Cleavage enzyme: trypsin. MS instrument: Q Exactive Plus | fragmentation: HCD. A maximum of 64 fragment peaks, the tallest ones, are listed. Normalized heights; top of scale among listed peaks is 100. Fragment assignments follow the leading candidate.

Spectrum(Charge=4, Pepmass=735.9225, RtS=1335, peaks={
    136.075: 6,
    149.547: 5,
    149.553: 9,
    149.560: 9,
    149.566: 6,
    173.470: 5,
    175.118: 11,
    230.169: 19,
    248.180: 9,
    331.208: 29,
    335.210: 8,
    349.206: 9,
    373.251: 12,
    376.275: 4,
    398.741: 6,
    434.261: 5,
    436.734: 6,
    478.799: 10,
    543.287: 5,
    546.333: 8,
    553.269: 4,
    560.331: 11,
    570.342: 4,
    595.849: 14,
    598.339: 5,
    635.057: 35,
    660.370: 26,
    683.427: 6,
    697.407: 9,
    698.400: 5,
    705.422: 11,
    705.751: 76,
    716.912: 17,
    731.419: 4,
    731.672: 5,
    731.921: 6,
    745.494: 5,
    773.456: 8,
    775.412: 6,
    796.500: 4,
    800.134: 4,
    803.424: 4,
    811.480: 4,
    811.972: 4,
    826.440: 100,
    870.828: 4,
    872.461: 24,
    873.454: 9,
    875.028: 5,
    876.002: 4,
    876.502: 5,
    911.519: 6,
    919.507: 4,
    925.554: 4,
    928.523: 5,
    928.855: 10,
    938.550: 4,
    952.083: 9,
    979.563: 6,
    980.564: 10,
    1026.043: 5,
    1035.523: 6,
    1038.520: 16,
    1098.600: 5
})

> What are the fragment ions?
y1 +R at 175.118, y3 +GV at 331.208, y5 +PD at 543.287, y8 +PSV at 826.440, y10 +PD at 1038.520, y13^2+ +LLK[TMT6plex] at 811.480, y14^2+ +E at 876.002, y15^2+ +A at 911.519, y18^2+ +PNY at 1098.600, b3 +[TMT6plex]-K[TMT6plex]AS at 745.494, b3^2+ at 373.251, b5^2+ +PN at 478.799, b6^2+ +Y at 560.331, b7^2+ +A at 595.849, b8^2+ +E at 660.370, b9^2+ +L at 716.912, b10^2+ +L at 773.456, b11^2+ +K[TMT6plex] at 952.083, b11^3+ at 635.057, b13^3+ +PD at 705.751, b16^3+ +PSV at 800.134, b18^3+ +PD at 870.828, parent-H2O^4+ at 731.419, parent-NH3^4+ at 731.672, int. K[TMT6plex]PD at 570.342, int. LK[TMT6plex]PD at 683.427, Imm-Y at 136.075, whole tag at 230.169, parent-NH3^4+ isotope at 731.921, y14^2+ isotope at 876.502

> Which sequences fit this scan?
[TMT6plex]-K[TMT6plex]ASPNYAELLK[TMT6plex]PDPSVPDGVR
ID confidence: 0.99
Competing matches: -